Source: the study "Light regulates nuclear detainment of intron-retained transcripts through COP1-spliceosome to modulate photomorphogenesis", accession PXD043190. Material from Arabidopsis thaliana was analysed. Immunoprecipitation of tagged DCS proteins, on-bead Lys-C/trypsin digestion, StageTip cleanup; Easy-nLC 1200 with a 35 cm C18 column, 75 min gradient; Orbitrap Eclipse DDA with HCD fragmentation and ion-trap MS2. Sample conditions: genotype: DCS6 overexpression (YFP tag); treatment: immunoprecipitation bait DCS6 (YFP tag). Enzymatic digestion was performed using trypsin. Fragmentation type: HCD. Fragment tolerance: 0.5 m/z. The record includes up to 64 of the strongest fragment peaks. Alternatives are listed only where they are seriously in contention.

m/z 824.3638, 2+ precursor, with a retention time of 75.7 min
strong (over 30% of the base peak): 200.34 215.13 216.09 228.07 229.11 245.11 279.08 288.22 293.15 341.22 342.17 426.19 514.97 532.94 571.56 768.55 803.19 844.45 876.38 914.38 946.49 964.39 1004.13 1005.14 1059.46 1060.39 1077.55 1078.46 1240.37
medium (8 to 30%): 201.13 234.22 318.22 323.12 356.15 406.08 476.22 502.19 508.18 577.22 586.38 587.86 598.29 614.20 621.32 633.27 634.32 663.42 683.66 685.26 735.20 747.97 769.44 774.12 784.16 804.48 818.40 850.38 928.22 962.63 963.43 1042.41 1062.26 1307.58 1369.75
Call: SQMGETTDGGLYEIF [99%]
Modifications: none | Calculated mass: 1646.7134 Da | Mass error: -0.2 ppm | Matched intensity: 24% | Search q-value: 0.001 | Measured neutral mass: 1646.713 Da | Termini: one end was not made by the enzyme | Stretches of unproven order: S1-Q2, M3-T7, I14-F15
What each peak is:
279.08: y2
216.09: b2
735.20: b7
850.38: b8
964.39: b10
1077.55: b11
1240.37: b12
1369.75: b13
1059.46: b11-H2O
1060.39: b11-H2O isotope
1078.46: b11 isotope